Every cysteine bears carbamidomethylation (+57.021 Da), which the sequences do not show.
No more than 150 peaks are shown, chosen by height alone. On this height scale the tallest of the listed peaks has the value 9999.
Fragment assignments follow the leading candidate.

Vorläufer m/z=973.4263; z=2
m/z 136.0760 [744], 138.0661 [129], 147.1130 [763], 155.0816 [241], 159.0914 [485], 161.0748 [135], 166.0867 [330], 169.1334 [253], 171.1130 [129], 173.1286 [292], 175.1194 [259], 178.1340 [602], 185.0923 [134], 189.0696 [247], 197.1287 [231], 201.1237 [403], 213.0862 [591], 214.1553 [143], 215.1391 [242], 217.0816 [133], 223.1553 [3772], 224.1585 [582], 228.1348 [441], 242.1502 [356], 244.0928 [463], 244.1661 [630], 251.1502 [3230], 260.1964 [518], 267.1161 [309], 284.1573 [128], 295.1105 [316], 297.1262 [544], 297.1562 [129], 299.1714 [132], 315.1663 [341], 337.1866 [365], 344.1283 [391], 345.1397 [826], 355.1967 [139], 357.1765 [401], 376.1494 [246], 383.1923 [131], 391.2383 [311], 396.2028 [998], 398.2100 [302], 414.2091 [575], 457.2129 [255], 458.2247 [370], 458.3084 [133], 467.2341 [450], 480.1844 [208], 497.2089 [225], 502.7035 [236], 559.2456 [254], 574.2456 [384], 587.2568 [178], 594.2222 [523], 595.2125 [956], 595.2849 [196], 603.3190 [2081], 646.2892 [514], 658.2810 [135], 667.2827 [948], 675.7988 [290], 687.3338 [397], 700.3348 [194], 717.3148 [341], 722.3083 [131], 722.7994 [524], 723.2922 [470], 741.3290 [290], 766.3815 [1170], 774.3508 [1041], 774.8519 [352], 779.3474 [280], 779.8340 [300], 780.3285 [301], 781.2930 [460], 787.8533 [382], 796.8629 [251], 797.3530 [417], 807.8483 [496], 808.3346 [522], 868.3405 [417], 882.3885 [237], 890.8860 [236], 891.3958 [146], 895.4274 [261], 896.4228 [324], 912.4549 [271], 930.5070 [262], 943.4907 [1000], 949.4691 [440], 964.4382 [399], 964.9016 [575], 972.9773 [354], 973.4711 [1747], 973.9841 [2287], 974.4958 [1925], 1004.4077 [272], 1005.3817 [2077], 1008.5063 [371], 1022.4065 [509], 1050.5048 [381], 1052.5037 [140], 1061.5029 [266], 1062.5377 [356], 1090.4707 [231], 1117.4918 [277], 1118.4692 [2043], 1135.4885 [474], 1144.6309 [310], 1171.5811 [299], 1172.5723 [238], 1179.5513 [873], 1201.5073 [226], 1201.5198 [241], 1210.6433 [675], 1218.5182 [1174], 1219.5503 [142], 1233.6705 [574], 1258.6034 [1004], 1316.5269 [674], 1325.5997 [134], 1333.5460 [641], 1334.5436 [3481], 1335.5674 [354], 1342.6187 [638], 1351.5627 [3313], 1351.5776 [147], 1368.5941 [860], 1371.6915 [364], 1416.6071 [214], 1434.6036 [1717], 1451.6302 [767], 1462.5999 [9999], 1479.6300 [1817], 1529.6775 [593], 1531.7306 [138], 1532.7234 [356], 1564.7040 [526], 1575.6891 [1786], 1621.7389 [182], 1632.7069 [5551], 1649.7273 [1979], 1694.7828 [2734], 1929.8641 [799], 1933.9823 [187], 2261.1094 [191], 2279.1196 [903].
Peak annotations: y1 +F = 166.0867; y2 +M = 297.1262; y4 +IG = 467.2341; y5 +Q = 595.2849; y9 = 1061.5029; b5 = 497.2089; b9 = 1022.4065; b10 +I = 1135.4885; b12 +TD = 1351.5627; b13 +Q = 1479.6300; b14^2+ +I = 796.8629; b15 +G = 1649.7273; b16^2+ +M = 890.8860; b5-NH3 = 480.1844; b6-H2O = 594.2222; b6-NH3 = 595.2125; b7-NH3 = 781.2930; b9-NH3 = 1005.3817; b9-H2O^2+ = 502.7035; b10-NH3 = 1118.4692; b10-H2O^2+ = 559.2456; b11-H2O = 1218.5182; b12-H2O = 1333.5460; b12-NH3 = 1334.5436; b12-H2O^2+ = 667.2827; b13-NH3 = 1462.5999; b14-NH3 = 1575.6891; b14-H2O^2+ = 787.8533; b15-NH3 = 1632.7069; a13 = 1451.6302; a15 = 1621.7389; int(GM-CO) = 161.0748; int(IG) = 171.1130; int(GM) = 189.0696; int(IT-H2O) = 197.1287; int(QI-CO) = 214.1553; int(IT) = 215.1391; int(TD) = 217.0816; int(HI-CO) = 223.1553; int(QI) = 242.1502; int(DQ) = 244.0928; int(HI) = 251.1502; int(QIG) = 299.1714; int(TDQ) = 345.1397; int(DQI) = 357.1765; int(ITDQ) = 458.2247; imm W = 159.0914; int(HI-CO) isotope = 224.1585; b16^2+ isotope = 891.3958
Candidate sequences:
- QGSSHDWSHITDQIGMF - 0.90
PTMs: none
Elemental formula: C84H120N24O28S
Monoisotopic mass: 1944.8425 Da
Bonds covered: 9 of 16
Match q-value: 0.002
Species: Nematostella vectensis

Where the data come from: The sample was sourced from Nematostella vectensis. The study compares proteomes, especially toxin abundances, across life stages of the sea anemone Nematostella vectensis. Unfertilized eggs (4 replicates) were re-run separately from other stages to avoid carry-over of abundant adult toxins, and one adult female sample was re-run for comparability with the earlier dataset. Enzyme: trypsin. Note that the instrument was Q Exactive. Multiply charged fragments may be listed at their singly charged m/z, since the data were charge-deconvoluted.